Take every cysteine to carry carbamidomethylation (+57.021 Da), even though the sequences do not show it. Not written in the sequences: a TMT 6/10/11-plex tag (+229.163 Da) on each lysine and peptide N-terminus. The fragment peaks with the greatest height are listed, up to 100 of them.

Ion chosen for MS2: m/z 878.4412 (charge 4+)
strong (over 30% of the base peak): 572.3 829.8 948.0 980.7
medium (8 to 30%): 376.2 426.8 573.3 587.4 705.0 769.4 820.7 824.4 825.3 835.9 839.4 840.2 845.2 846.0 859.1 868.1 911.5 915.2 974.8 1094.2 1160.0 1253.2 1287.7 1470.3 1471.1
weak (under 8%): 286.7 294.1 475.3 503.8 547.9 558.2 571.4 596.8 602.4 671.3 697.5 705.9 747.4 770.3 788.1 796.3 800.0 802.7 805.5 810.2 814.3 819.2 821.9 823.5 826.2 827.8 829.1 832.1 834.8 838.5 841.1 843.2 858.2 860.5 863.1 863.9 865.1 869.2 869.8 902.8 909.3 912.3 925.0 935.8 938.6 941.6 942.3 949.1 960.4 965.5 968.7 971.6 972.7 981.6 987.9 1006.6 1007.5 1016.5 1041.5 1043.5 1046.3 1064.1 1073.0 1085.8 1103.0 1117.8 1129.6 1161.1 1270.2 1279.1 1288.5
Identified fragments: 376.2 y1 +K | 572.3 y3 +PV | 671.3 y4 +V | 839.4 y6 +PA | 1006.6 y7 +S[Phospho] | 796.3 y12^2+ | 587.4 b1 +K | 426.8 b4^2+ +PPA | 769.4 b10^2+ | 1103.0 b16^2+ | 1160.0 b17^2+ +N | 1253.2 b18^2+ +W | 1470.3 b22^2+ | 747.4 y12-98^2+ | 827.8 b12-98^2+ | 868.1 b12-18^2+ | 911.5 b13-98^2+ | 1094.2 b16-18^2+ | 1287.7 b19-98^2+ | 573.3 y3 isotope
Candidate peptides:
1. KPPAPPS[Phospho]PVQSQS[Phospho]PSTNWS[Phospho]PAVPVK (prob. 0.65)
2. KPPAPPS[Phospho]PVQS[Phospho]QSPSTNWS[Phospho]PAVPVK (prob. 0.35)
Too few site-determining ions to place the modification firmly.
Species: Homo sapiens; Observed mass: 3509.736 Da

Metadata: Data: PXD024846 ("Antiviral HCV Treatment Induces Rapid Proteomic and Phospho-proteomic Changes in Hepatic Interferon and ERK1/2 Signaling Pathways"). Taxon: Homo sapiens. Conditions of this sample: material: liver biopsy; clinical group: chronic hepatitis C virus infection; treatment: before and after direct-acting antiviral therapy mixed in TMT plex. The instrument in this experiment was Orbitrap Fusion. Fragment masses are of low resolution, good to about 0.5 m/z.